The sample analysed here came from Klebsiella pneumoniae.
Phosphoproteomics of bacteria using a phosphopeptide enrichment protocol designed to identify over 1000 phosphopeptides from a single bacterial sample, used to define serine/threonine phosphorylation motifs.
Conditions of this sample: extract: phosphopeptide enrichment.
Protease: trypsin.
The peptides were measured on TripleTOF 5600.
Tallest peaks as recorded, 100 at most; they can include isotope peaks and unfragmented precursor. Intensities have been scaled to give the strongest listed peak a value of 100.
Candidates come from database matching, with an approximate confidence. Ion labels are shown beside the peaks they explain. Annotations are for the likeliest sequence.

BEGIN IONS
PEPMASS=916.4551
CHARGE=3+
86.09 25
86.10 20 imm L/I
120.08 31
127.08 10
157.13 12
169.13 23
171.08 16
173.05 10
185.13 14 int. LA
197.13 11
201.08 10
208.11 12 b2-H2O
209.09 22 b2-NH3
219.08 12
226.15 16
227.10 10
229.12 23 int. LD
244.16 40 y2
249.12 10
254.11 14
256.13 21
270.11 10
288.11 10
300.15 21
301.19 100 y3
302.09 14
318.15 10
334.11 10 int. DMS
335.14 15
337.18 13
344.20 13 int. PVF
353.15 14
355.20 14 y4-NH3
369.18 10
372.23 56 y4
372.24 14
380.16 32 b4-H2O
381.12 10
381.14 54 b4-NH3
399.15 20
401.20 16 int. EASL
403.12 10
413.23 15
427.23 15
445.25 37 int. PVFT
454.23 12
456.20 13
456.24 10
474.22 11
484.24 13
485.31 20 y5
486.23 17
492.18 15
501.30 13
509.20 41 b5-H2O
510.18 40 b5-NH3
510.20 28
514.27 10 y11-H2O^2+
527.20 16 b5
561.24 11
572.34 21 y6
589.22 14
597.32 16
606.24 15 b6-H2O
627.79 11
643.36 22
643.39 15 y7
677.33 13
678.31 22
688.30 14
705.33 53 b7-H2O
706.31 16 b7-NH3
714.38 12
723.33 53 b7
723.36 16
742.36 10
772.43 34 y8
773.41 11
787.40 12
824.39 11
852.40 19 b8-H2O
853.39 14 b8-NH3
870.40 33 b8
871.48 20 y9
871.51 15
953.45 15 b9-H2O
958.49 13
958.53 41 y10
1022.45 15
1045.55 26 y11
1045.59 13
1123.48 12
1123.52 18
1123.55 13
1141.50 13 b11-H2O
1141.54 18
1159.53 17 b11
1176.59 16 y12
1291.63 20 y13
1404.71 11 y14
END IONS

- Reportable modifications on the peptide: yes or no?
  No.

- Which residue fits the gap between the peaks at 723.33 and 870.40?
  A residue mass of 147.07, that of phenylalanine (F), matches the observed gap of 147.07.

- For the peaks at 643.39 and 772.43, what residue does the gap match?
  That is a gap of 129.04, so it matches glutamate (E) (residue mass 129.04).

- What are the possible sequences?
    QPGDEPVFTSTLALDMSSVEASLAGPK - 99%

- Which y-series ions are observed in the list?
  y2, y3, y4, y5, y6, y7, y8, y9, y10, y11, y12, y13 and y14.

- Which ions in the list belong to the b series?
  b5, b7, b8 and b11.